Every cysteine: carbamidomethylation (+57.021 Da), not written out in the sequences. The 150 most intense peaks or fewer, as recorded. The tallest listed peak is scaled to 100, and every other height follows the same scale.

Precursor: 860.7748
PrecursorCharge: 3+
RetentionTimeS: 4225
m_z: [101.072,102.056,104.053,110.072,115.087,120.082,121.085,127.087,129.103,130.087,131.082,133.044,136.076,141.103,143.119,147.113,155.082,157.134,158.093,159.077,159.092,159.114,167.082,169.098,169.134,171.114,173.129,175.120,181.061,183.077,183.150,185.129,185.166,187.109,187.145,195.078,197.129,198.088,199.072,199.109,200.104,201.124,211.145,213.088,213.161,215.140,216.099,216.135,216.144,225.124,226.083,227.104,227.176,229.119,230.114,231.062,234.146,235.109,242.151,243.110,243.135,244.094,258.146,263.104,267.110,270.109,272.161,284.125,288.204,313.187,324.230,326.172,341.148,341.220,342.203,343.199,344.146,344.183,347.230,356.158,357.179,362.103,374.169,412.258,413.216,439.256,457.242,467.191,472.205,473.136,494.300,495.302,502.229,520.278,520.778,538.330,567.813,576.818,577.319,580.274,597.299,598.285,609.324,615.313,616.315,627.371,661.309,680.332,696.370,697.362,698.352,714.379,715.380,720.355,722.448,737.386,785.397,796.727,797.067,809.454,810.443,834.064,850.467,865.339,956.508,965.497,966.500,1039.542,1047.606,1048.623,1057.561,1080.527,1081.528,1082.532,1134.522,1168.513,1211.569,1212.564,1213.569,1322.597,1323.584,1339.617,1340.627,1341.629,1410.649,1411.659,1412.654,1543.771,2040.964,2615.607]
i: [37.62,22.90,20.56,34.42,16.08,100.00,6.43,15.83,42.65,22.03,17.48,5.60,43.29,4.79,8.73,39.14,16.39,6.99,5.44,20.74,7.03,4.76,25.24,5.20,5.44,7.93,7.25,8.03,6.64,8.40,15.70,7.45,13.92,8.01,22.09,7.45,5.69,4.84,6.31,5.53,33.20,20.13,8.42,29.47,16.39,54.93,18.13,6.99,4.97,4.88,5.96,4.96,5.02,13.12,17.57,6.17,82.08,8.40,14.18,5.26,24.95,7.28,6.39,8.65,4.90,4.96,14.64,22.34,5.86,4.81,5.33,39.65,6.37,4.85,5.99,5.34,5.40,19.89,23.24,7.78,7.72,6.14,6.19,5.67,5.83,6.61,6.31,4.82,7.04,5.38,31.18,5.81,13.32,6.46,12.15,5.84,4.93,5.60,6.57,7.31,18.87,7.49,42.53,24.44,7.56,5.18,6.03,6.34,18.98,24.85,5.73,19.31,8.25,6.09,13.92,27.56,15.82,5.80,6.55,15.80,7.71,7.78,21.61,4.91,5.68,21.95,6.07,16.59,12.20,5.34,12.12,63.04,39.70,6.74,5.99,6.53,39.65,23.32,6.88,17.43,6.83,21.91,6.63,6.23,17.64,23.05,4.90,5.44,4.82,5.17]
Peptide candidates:
* SANTQLVLETLAQMDDLQDFLSK (confidence 99%)
Error: +9.2 ppm
Source protein: Inter-alpha-trypsin inhibitor heavy chain H2 (ITIH2, P19823)
Residues: 549-571
Organism: Homo sapiens
Measured neutral mass: 2579.303 Da
Order not fixed by the main ion series: S1-A2, N3-T4, L8-E9
Fragment annotation: 147.11: y1, 234.15: y2, 347.23: y3, 494.30: y4, 609.32: y5, 737.39: y6, 850.47: y7, 965.50: y8, 1080.53: y9, 1211.57: y10, 1339.62: y11, 1410.65: y12, 159.08: b2, 374.17: b4, 502.23: b5, 615.31: b6, 714.38: b7, 956.51: b9, 1057.56: b10, 129.10: y1-H2O, 130.09: y1-NH3, 216.14: y2-H2O, 720.36: y6-NH3, 1322.60: y11-NH3, 661.31: y11-H2O^2, 356.16: b4-H2O, 597.30: b6-H2O, 598.29: b6-NH3, 696.37: b7-H2O, 697.36: b7-NH3, 809.45: b8-H2O, 810.44: b8-NH3, 1039.54: b10-H2O, 131.08: a2, 157.13: internal-LA-CO, 173.13: internal-LS-CO, 185.13: internal-LA, 185.17: internal-LV-CO, 187.15: internal-TL-CO, 197.13: internal-TL-H2O, 198.09: internal-NT-H2O, 200.10: internal-AQ, 201.12: internal-LS, 213.16: internal-LV, 215.14: internal-TL, 216.10: internal-NT, 225.12: internal-LE-H2O, 229.12: internal-DL, 230.11: internal-TQ, 231.06: internal-DD, 235.11: internal-DF-CO, 242.15: internal-QL, 243.14: internal-LE, 244.09: internal-QD, 263.10: internal-DF, 313.19: internal-LAQ, 326.17: internal-LET-H2O, 341.22: internal-QLV, 342.20: internal-VLE, 343.20: internal-TQL, 344.15: internal-DDL, 344.18: internal-LET, 357.18: internal-DLQ, 362.10: internal-MDD, 457.24: internal-NTQL, 472.21: internal-DDLQ, 101.07: immonium Q, 102.06: immonium E, 104.05: immonium M, 120.08: immonium F, 121.09: immonium F 13C, 216.14: internal-TL 13C, 495.30: y4 13C, 616.32: b6 13C, 715.38: b7 13C, 966.50: y8 13C, 1081.53: y9 13C, 1082.53: y9 13C2, 1212.56: y10 13C, 1213.57: y10 13C2, 1340.63: y11 13C, 1341.63: y11 13C2, 1411.66: y12 13C, 1412.65: y12 13C2

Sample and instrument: Taxon: Homo sapiens. The study characterizes chondroitin sulfate linkage and heavy-chain cross-linkage region glycopeptides of the inter-alpha-trypsin inhibitor complex (bikunin) from human plasma, urine and cerebrospinal fluid. Tryptic glycopeptides were enriched by strong anion exchange with stepwise NaCl elution, partially depolymerized with chondroitinase ABC, and analyzed by LC-MS/MS under varying HCD conditions, including sodium adduct analysis and beta elimination. The spectra were recorded with HCD fragmentation.